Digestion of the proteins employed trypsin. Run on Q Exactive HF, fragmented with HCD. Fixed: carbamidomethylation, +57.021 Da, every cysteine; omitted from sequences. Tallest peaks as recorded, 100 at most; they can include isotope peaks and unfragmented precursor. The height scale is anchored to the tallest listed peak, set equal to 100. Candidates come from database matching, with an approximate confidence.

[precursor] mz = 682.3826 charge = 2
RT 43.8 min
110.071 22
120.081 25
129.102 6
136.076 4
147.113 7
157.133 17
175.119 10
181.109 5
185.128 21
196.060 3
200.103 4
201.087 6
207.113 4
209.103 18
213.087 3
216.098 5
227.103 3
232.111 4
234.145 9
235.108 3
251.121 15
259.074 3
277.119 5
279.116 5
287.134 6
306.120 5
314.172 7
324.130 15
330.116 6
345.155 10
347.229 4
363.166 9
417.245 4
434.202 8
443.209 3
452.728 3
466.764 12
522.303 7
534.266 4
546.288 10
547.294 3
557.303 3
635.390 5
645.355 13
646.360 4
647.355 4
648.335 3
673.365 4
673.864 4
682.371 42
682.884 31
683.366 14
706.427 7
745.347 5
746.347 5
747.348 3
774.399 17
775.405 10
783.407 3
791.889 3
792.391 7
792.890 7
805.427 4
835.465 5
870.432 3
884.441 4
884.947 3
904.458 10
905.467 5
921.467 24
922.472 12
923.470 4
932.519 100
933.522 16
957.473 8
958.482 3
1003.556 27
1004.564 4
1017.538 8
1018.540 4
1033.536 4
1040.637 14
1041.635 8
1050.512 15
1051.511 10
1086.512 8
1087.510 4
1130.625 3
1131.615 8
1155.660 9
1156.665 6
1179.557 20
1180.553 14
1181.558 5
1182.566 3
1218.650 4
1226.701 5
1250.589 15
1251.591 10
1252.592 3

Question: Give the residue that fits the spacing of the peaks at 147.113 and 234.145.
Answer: Between the peaks lies a gap of 87.032, matching serine (S), for which the residue mass is 87.032.

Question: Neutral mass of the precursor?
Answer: From (m/z − 1.00728) × 2 we get 1362.751 Da.

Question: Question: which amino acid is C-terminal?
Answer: Residue: lysine (K).

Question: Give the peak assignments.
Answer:
- y1+ +K, 147.113
- y2+ +S, 234.145
- y3+ +I, 347.229
- y9+, 1040.637
- y10+ +D, 1155.660
- y11+ +A, 1226.701
- b2+ +HA, 209.103
- b3+ +D, 324.130
- b5+ +PL, 534.266
- b6+ +L, 647.355
- b8+ +QE, 904.458
- b8++, 452.728
- b9+ +I, 1017.538
- b10+ +I, 1130.625
- y1-H2O+, 129.102
- b3-H2O+, 306.120
- b10-NH3++, 557.303
- a2+, 181.109
- imm(H), 110.071
- b8+ isotope, 905.467
- b9+ isotope, 1018.540
- y9+ isotope, 1041.635
- y10+ isotope, 1156.665

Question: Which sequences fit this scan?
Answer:
* HADPLLQEIISK	0.99
Looks chimeric with: FSQAPEAIAYLR (2+), giving y1+ 175.119, b2+ 235.108, b3+ 363.166, b4+ 434.202, y4+ 522.303, y5+ 635.390, y6+ 706.427, y7+ 835.465, y8+ 932.519, y9+ 1003.556, y10+ 1131.615, y11+ 1218.650